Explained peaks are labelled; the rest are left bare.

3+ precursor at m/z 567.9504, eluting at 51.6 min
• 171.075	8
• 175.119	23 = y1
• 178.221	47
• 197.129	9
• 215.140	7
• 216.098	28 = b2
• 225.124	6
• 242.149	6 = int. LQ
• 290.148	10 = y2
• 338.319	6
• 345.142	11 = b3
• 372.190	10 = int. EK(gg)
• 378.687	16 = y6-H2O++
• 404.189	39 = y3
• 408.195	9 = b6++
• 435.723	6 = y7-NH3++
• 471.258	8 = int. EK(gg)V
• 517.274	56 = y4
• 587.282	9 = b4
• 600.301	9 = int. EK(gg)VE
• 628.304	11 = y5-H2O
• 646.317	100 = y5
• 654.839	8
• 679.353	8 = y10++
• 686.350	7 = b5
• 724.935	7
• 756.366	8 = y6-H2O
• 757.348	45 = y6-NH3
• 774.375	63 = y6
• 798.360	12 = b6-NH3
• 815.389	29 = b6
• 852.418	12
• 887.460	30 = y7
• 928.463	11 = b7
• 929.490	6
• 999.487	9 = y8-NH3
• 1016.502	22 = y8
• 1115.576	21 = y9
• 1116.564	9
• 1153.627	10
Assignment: TNEK(gg)VELQELNDR
Confidence: 0.99
Error: -2.1 ppm
Backbone bonds with an ion: 11 of 12
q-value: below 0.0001
Observed mass: 1700.829 Da

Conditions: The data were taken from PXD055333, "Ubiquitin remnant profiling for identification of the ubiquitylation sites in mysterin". Sample: Homo sapiens. Sample details: strain: HEK293T; material: cells; extract: K-ε-GG ubiquitin remnant peptide enrichment. The enzyme used for digestion was trypsin. Spectra were recorded on Orbitrap Fusion Lumos using HCD fragmentation.